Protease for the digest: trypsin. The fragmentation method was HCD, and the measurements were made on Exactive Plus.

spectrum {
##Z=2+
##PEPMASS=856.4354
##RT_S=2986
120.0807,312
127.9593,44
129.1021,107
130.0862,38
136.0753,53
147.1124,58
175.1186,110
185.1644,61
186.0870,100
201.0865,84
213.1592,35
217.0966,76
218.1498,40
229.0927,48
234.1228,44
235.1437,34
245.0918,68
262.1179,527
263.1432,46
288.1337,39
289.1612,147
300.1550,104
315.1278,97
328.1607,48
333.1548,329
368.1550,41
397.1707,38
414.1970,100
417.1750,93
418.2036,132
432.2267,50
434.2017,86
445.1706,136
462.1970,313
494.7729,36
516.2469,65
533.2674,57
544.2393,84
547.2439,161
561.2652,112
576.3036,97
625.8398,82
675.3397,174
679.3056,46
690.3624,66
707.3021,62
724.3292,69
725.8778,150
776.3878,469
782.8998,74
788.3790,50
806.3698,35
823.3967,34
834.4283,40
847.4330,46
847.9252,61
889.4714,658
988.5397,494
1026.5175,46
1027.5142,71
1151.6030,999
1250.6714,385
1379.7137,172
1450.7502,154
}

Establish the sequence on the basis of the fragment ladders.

The neutral mass calculated from the precursor m/z 856.4354 and charge 2+ is 1710.856 Da.

The y series goes from the C-terminus, and its starting value is water plus a proton (19.018):
y1 175.1186: +156.1008 = R
y? 289.1612: +114.0426 = perhaps N, or G + G
y? 418.2036: +129.0424 = E
y? 547.2439: +129.0403 = E
y? 675.3397: +128.0958 = K
y? 776.3878: +101.0481 = T
y? 889.4714: +113.0836 = L/I
y? 988.5397: +99.0683 = V
y? 1151.6030: +163.0633 = Y
y? 1250.6714: +99.0684 = V
y? 1379.7137: +129.0423 = E
y? 1450.7502: +71.0365 = A
MH+ - last y ion: 261.11 = a gap, perhaps F + N

b series, N-terminal residue first, counted from a proton (1.007):
b2 262.1179: +261.1106 = a gap, perhaps F + N
b3 333.1548: +71.0369 = A
b4 462.1970: +129.0422 = E
b5 561.2652: +99.0682 = V
b6 724.3292: +163.0640 = Y
b7 823.3967: +99.0675 = V

Together the steps give [261.1106]AEVYVLTKEE[114.0426]R, with each open stretch written as its mass. Leu and Ile weigh the same, so both are written L.

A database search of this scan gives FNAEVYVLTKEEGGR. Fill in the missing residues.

261.1106 = FN (calculated 261.111)
114.0426 = GG (calculated 114.043)
Its calculated mass is 1710.858 Da, and the precursor gives 1710.856.

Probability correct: 99%
Identified fragments: 175.1186 = y1+, 289.1612 = y3+, 418.2036 = y4+, 547.2439 = y5+, 675.3397 = y6+, 776.3878 = y7+, 889.4714 = y8+, 988.5397 = y9+, 494.7729 = y9++, 1151.6030 = y10+, 576.3036 = y10++, 1250.6714 = y11+, 625.8398 = y11++, 1379.7137 = y12+, 690.3624 = y12++, 1450.7502 = y13+, 725.8778 = y13++, 782.8998 = y14++, 262.1179 = b2+, 333.1548 = b3+, 462.1970 = b4+, 561.2652 = b5+, 724.3292 = b6+, 823.3967 = b7+, 245.0918 = b2-NH3+, 445.1706 = b4-NH3+, 544.2393 = b5-NH3+, 707.3021 = b6-NH3+, 806.3698 = b7-NH3+, 234.1228 = a2+, 434.2017 = a4+, 533.2674 = a5+, 847.4330 = p-H2O++, 847.9252 = p-NH3++, 185.1644 = internal VL-CO, 186.0870 = internal NA, 201.0865 = internal AE, 213.1592 = internal VL, 300.1550 = internal AEV, 315.1278 = internal NAE, 414.1970 = internal NAEV, 120.0807 = F immonium, 136.0753 = Y immonium